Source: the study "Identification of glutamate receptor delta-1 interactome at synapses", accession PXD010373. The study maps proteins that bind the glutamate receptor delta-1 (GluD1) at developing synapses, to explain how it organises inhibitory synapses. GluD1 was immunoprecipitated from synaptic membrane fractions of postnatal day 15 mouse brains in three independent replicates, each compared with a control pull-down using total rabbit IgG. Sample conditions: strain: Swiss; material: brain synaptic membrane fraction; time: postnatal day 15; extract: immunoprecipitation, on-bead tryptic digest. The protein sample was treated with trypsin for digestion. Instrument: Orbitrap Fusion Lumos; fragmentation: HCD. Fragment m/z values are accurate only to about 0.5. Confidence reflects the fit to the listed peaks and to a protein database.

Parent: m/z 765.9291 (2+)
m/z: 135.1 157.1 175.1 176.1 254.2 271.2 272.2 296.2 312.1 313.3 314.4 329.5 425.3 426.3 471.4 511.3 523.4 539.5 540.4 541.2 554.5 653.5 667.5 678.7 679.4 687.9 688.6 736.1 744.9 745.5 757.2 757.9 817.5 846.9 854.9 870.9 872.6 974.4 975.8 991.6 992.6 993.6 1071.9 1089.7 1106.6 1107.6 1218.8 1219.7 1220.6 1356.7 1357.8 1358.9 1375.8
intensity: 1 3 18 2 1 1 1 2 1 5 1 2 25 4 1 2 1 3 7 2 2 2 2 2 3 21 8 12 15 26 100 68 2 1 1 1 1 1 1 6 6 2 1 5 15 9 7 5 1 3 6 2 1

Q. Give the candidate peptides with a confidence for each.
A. RRPELIPEDLHR
Match probability: 99%

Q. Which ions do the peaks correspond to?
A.
y1	175.1
y3	425.3
y4	540.4
y10	1218.8
y11 2+	687.9
b2	313.3
b4	539.5
b8	991.6
b9	1106.6
b10	1219.7
y1-H2O	157.1
y11-NH3	1357.8
b2-NH3	296.2
b9-NH3	1089.7
a4	511.3
parent-H2O 2+	757.2
y3 isotope	426.3
b9 isotope	1107.6
b10 isotope	1220.6
y11-NH3 isotope	1358.9

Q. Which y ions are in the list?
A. y1, y3, y4, y10 and y11.

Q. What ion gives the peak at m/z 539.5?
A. The m/z 539.5 peak is b4, meaning the first 4 residues (RRPE), charge 1+.

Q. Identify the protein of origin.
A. Rho guanine nucleotide exchange factor 12 (Arhgef12, Q8R4H2), residues 451 to 462.

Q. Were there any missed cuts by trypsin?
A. 1; cleavage was missed after R1.